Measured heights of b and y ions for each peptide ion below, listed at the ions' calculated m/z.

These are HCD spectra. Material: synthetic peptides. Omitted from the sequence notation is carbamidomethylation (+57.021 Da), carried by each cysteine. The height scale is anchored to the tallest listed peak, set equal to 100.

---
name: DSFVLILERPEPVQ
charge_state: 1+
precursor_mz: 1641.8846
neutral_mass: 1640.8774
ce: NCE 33
peaks:
- [147.076, 10, "y1"]
- [343.198, 52, "y3"]
- [350.135, 23, "b3"]
- [449.203, 74, "b4"]
- [562.287, 88, "b5"]
- [569.293, 65, "y5"]
- [675.371, 55, "b6"]
- [725.394, 97, "y6"]
- [788.455, 16, "b7"]
- [854.437, 10, "y7"]
- [917.498, 11, "b8"]
- [967.521, 10, "y8"]
- [1073.599, 70, "b9"]
- [1080.605, 6, "y9"]
- [1193.689, 6, "y10"]
- [1292.757, 7, "y11"]
- [1299.694, 100, "b11"]
- [1439.826, 5, "y12"]
- [1495.816, 13, "b13"]
- [1526.858, 86, "y13"]

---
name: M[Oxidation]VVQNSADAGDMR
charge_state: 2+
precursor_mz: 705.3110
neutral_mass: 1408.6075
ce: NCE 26
peaks:
- [175.119, 5, "y1"]
- [247.111, 71, "b2"]
- [306.159, 42, "y2"]
- [346.180, 78, "b3"]
- [421.186, 4, "y3"]
- [474.238, 13, "b4"]
- [478.208, 14, "y4"]
- [532.725, 6, "y10++"]
- [549.245, 24, "y5"]
- [582.259, 12, "y11++"]
- [588.281, 8, "b5"]
- [664.272, 19, "y6"]
- [675.313, 9, "b6"]
- [735.309, 27, "y7"]
- [746.350, 2, "b7"]
- [822.341, 42, "y8"]
- [861.377, 5, "b8"]
- [932.414, 2, "b9"]
- [936.384, 76, "y9"]
- [1064.443, 100, "y10"]
- [1104.463, 3, "b11"]
- [1163.511, 93, "y11"]
- [1262.579, 3, "y12"]

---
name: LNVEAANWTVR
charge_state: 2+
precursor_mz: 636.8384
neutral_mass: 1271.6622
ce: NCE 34
peaks:
- [175.119, 20, "y1"]
- [228.134, 100, "b2"]
- [274.187, 5, "y2"]
- [327.203, 16, "b3"]
- [375.235, 12, "y3"]
- [456.245, 2, "b4"]
- [561.314, 15, "y4"]
- [675.357, 23, "y5"]
- [746.394, 39, "y6"]
- [817.432, 87, "y7"]
- [946.474, 97, "y8"]
- [1045.542, 56, "y9"]
- [1159.585, 10, "y10"]

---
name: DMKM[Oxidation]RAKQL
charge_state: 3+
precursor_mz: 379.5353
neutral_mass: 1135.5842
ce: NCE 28
peaks:
- [132.102, 39, "y1"]
- [247.075, 9, "b2"]
- [260.160, 6, "y2"]
- [375.170, 9, "b3"]
- [375.175, 9, "b6++"]
- [381.718, 27, "y6++"]
- [439.223, 32, "b7++"]
- [445.766, 100, "y7++"]
- [503.252, 28, "b8++"]
- [511.286, 17, "y8++"]
- [749.343, 6, "b6"]
- [762.429, 5, "y6"]

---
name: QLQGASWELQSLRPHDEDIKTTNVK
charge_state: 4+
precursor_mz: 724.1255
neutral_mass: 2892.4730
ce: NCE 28
peaks:
- [147.113, 17, "y1"]
- [242.150, 44, "b2"]
- [370.208, 16, "b3"]
- [402.253, 23, "y7++"]
- [524.288, 14, "y9++"]
- [562.320, 17, "y5"]
- [627.666, 12, "y16+++"]
- [698.857, 14, "y12++"]
- [708.375, 33, "y18+++"]
- [770.401, 35, "y19+++"]
- [799.412, 100, "y20+++"]
- [823.091, 17, "y21+++"]
- [842.098, 96, "y22+++"]
- [876.966, 32, "y15++"]
- [884.784, 39, "y23+++"]
- [922.479, 10, "y24+++"]
- [940.995, 23, "y16++"]
- [997.537, 25, "y17++"]
- [1062.058, 15, "y18++"]

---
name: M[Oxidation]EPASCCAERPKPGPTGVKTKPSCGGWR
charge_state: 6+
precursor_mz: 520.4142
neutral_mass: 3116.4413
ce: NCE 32
peaks:
- [175.119, 32, "y1"]
- [277.085, 58, "b2"]
- [361.198, 16, "y2"]
- [392.870, 11, "y10+++"]
- [410.182, 83, "y7++"]
- [418.220, 18, "y3"]
- [445.175, 17, "b4"]
- [474.229, 18, "y8++"]
- [475.241, 57, "y4"]
- [510.933, 38, "y14+++"]
- [524.753, 22, "y9++"]
- [529.940, 27, "y15+++"]
- [562.291, 85, "y16+++"]
- [588.801, 46, "y10++"]
- [635.272, 34, "y5"]
- [666.846, 32, "y12++"]
- [722.304, 28, "y6"]
- [765.896, 20, "y14++"]
- [794.407, 27, "y15++"]
- [819.357, 100, "y7"]
- [842.933, 22, "y16++"]

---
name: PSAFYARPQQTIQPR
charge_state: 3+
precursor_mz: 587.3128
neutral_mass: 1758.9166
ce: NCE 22
peaks:
- [175.119, 1, "y1"]
- [185.092, 28, "b2"]
- [256.129, 19, "b3"]
- [272.172, 1, "y2"]
- [397.203, 3, "b7++"]
- [400.230, 1, "y3"]
- [403.198, 11, "b4"]
- [484.270, 3, "y8++"]
- [509.759, 1, "b9++"]
- [513.314, 1, "y4"]
- [562.320, 7, "y9++"]
- [566.261, 6, "b5"]
- [573.788, 3, "b10++"]
- [597.839, 40, "y10++"]
- [614.362, 2, "y5"]
- [624.312, 2, "b11++"]
- [637.298, 2, "b6"]
- [679.370, 65, "y11++"]
- [680.854, 1, "b12++"]
- [742.421, 1, "y6"]
- [744.883, 1, "b13++"]
- [752.905, 60, "y12++"]
- [788.423, 100, "y13++"]
- [793.399, 1, "b7"]
- [793.410, 1, "b14++"]
- [831.939, 88, "y14++"]
- [967.532, 3, "y8"]

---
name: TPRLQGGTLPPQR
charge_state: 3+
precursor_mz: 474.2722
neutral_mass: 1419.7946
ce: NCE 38
peaks:
- [175.119, 45, "y1"]
- [199.108, 6, "b2"]
- [200.619, 2, "y3++"]
- [249.145, 20, "y4++"]
- [298.679, 1, "b5++"]
- [303.178, 6, "y2"]
- [327.190, 3, "b6++"]
- [355.209, 4, "b3"]
- [355.701, 1, "b7++"]
- [400.230, 45, "y3"]
- [468.293, 3, "b4"]
- [497.283, 100, "y4"]
- [596.352, 5, "b5"]
- [610.367, 6, "y5"]
- [611.854, 1, "y11++"]
- [653.373, 3, "b6"]
- [660.381, 6, "y12++"]
- [710.394, 13, "b7"]
- [711.415, 4, "y6"]
- [768.436, 4, "y7"]
- [811.442, 16, "b8"]
- [825.458, 2, "y8"]
- [924.526, 2, "b9"]

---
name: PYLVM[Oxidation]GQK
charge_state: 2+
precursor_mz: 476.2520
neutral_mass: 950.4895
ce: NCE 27
peaks:
- [147.113, 23, "y1"]
- [261.123, 68, "b2"]
- [275.171, 3, "y2"]
- [332.193, 9, "y3"]
- [374.207, 22, "b3"]
- [473.276, 5, "b4"]
- [479.228, 14, "y4"]
- [578.297, 34, "y5"]
- [620.311, 4, "b5"]
- [677.333, 3, "b6"]
- [691.381, 100, "y6"]
- [805.391, 5, "b7"]
- [854.444, 66, "y7"]

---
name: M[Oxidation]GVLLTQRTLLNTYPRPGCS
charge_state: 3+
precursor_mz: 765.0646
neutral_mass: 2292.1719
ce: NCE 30
peaks:
- [205.064, 39, "b2"]
- [304.133, 69, "b3"]
- [337.158, 3, "y6++"]
- [417.217, 14, "b4"]
- [420.155, 8, "y4"]
- [508.781, 6, "b9++"]
- [530.301, 3, "b5"]
- [565.324, 3, "b10++"]
- [621.866, 3, "b11++"]
- [673.309, 42, "y6"]
- [678.887, 3, "b12++"]
- [767.893, 3, "y13++"]
- [831.923, 8, "y14++"]
- [836.372, 14, "y7"]
- [882.446, 54, "y15++"]
- [937.420, 16, "y8"]
- [938.989, 58, "y16++"]
- [995.531, 100, "y17++"]
- [1045.065, 12, "y18++"]
- [1051.463, 18, "y9"]
- [1073.576, 13, "y19++"]
- [1164.547, 9, "y10"]
- [1242.724, 3, "b11"]
- [1277.631, 4, "y11"]
- [1378.678, 3, "y12"]

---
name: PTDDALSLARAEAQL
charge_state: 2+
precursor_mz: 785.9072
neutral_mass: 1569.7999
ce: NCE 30
peaks:
- [132.102, 4, "y1"]
- [199.108, 37, "b2"]
- [260.160, 13, "y2"]
- [314.135, 39, "b3"]
- [331.198, 7, "y3"]
- [429.162, 71, "b4"]
- [436.253, 1, "y8++"]
- [460.240, 1, "y4"]
- [500.199, 58, "b5"]
- [520.772, 4, "b10++"]
- [531.277, 2, "y5"]
- [556.291, 6, "b11++"]
- [613.283, 25, "b6"]
- [620.812, 20, "b12++"]
- [629.344, 1, "y12++"]
- [656.331, 19, "b13++"]
- [687.378, 19, "y6"]
- [700.315, 8, "b7"]
- [720.360, 25, "b14++"]
- [758.416, 42, "y7"]
- [813.399, 2, "b8"]
- [871.500, 32, "y8"]
- [884.436, 1, "b9"]
- [958.532, 100, "y9"]
- [1040.537, 7, "b10"]
- [1071.616, 47, "y10"]
- [1111.574, 4, "b11"]
- [1142.653, 25, "y11"]
- [1240.617, 18, "b12"]
- [1257.680, 15, "y12"]
- [1311.654, 20, "b13"]
- [1372.707, 33, "y13"]
- [1439.713, 2, "b14"]
- [1473.754, 20, "y14"]